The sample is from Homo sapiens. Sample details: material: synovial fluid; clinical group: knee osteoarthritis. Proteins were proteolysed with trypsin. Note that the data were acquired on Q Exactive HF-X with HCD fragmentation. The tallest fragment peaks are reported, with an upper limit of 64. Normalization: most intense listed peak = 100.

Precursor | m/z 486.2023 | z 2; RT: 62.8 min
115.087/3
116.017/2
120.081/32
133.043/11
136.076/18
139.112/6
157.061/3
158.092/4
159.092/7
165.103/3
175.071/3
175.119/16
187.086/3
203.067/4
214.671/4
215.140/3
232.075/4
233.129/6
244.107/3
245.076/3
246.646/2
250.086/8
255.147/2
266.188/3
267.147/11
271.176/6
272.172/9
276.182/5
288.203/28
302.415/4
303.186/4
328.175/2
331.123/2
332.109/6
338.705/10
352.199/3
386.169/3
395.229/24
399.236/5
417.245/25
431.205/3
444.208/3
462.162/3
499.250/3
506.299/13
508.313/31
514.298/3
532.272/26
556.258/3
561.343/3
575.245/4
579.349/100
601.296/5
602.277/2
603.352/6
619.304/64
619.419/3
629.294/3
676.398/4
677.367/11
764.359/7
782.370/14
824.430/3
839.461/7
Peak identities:
250.09 → y2
215.14 → b2
444.21 → b4
575.25 → b5
232.08 → y2-H2O
120.08 → immonium F
133.04 → immonium C(cam)
What it could be:
  ITDNMFC[+57.0215]A (55%)
Precursor neutral mass: 970.390 Da